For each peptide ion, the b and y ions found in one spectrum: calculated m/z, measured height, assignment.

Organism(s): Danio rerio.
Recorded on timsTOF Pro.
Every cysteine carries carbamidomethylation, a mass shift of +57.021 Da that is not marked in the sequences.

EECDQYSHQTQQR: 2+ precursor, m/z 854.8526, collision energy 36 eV
1047.497/100% = y8
431.236/89% = y3
532.284/84% = y4
662.209/47% = b5
419.123/42% = b3
825.272/42% = b6
884.433/40% = y7
1177.422/38% = b9
660.342/33% = y5
912.304/18% = b7
797.401/16% = y6

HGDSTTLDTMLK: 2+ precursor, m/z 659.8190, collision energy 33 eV
391.237/100% = y3
827.353/99% = b8
397.147/84% = b4
492.285/84% = y4
1059.441/84% = b10
498.194/70% = b5
712.326/69% = b7
928.401/61% = b9
599.242/58% = b6
1124.550/54% = y10
260.197/48% = y2
1181.572/42% = y11
310.115/28% = b3
922.491/26% = y8
1172.525/24% = b11
720.396/12% = y6
821.444/11% = y7
607.312/10% = y5
1009.523/10% = y9

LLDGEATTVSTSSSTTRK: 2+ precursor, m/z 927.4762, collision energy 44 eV
342.202/100% = b3
679.373/100% = y6
801.399/88% = b8
867.453/70% = y8
766.405/67% = y7
900.467/64% = b9
599.304/63% = b6
528.266/53% = b5
404.262/52% = y3
592.341/52% = y5
1255.649/51% = y12
987.499/46% = b10
700.351/44% = b7
505.309/41% = y4
399.224/31% = b4
954.485/28% = y9
1326.686/25% = y13
303.214/12% = y2
1053.553/12% = y10
1154.601/12% = y11

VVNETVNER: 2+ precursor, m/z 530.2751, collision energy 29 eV
861.406/100% = y7
418.204/86% = y3
618.321/55% = y5
442.230/43% = b4
960.474/20% = y8
517.273/18% = y4
747.363/18% = y6

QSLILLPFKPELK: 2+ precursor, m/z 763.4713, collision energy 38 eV
329.182/100% = b3
442.266/59% = b4
486.292/52% = y4
555.350/48% = b5
216.098/45% = b2
858.508/40% = y7
765.487/35% = b7
1197.760/30% = y10
260.197/29% = y2
668.434/28% = b6
389.239/24% = y3
1084.677/23% = y9
614.387/22% = y5
971.592/20% = y8
1310.845/19% = y11
761.456/18% = y6
1040.650/11% = b9
1266.746/5% = b11

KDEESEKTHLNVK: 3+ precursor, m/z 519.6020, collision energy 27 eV
714.852/100% = y12++
711.415/87% = y6
718.289/79% = b6
705.847/70% = b12++
360.224/67% = y3
592.817/66% = y10++
599.291/64% = b10++
610.367/60% = y5
305.687/59% = y5++
246.181/57% = y2
420.259/57% = y7++
589.246/52% = b5
484.780/51% = y8++
473.308/46% = y4
528.296/45% = y9++
356.211/43% = y6++
373.172/41% = b3
542.749/38% = b9++
656.312/38% = b11++
244.129/36% = b2
502.214/36% = b4
657.338/33% = y11++
1055.584/31% = y9
968.552/30% = y8
846.384/28% = b7
474.219/20% = b8++
1184.627/15% = y10
947.432/14% = b8
839.510/8% = y7

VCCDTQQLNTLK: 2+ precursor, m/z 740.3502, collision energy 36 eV
588.372/100% = y5
260.197/70% = y2
716.430/68% = y6
475.287/67% = y4
1060.563/61% = y9
420.137/58% = b3
361.245/57% = y3
260.106/51% = b2
1220.594/42% = y10
535.164/33% = b4
844.489/33% = y7
764.270/27% = b6
636.212/14% = b5
892.329/11% = b7
945.536/11% = y8
1005.413/11% = b8

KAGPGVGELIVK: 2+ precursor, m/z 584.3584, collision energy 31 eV
359.265/100% = y3
696.367/73% = b8
814.503/69% = y8
757.482/68% = y7
968.578/68% = y10
922.536/65% = b10
601.392/61% = y5
472.349/53% = y4
1039.615/51% = y11
1021.604/42% = b11
658.413/35% = y6
911.556/34% = y9
809.452/32% = b9
354.214/30% = b4
246.181/28% = y2
567.325/26% = b7
510.303/12% = b6

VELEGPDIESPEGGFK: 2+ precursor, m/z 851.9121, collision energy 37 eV
229.118/100% = b2
982.473/91% = b9
342.202/85% = b3
850.394/67% = y8
294.181/62% = y2
471.245/62% = b4
528.266/61% = b5
721.352/57% = y7
963.478/57% = y9
1175.558/54% = y11
625.319/42% = b6
634.320/32% = y6
1361.622/30% = y13
351.203/24% = y3
1232.579/24% = y12
853.430/15% = b8
408.224/13% = y4

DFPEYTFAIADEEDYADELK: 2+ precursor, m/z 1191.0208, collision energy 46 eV
853.394/100% = y7
971.415/83% = b8
652.261/63% = b5
504.266/62% = y4
738.367/56% = y6
489.198/54% = b4
360.155/49% = b3
389.239/47% = y3
753.309/42% = b6
1155.536/32% = b10
1084.499/29% = b9
1628.733/29% = y14
1297.543/27% = y11
982.436/26% = y8
1111.479/24% = y9
575.304/22% = y5
1481.664/18% = y13
900.377/15% = b7
1270.563/14% = b11
1226.506/13% = y10
1410.627/12% = y12

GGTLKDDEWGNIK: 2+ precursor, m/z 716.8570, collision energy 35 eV
1173.517/100% = b11
572.304/91% = b6
617.341/88% = y5
431.261/86% = y4
746.383/79% = y6
861.410/77% = y7
374.240/74% = y3
976.437/74% = y8
457.277/70% = b5
816.373/67% = b8
687.331/47% = b7
1104.532/44% = y9
1002.453/40% = b9
260.197/33% = y2
329.182/16% = b4
1059.474/16% = b10

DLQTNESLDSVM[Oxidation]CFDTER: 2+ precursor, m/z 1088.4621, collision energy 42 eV
520.236/100% = y4
357.177/74% = b3
458.225/70% = b4
701.310/67% = b6
788.342/56% = b7
974.371/52% = y7
1103.485/45% = b10
1275.498/44% = y10
1016.453/43% = b9
572.267/42% = b5
901.426/38% = b8
1202.554/34% = b11
304.162/30% = y2
1388.582/29% = y11
405.209/28% = y3
1073.439/13% = y8
1160.471/10% = y9
1475.614/10% = y12